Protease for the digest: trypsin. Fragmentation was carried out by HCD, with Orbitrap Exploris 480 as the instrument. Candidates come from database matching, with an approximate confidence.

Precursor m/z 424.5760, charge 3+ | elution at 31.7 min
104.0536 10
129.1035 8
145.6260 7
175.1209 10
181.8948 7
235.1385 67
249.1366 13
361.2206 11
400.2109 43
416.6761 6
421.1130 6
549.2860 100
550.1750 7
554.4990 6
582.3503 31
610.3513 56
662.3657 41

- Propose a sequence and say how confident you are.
  RGWPLLGMVSR - confident, 99%

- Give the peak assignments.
  imm(M)	104.0536
y1+	175.1209
b4++	249.1366
y3+	361.2206
b3+	400.2109
y5+	549.2860
b5+	610.3513
y6+	662.3657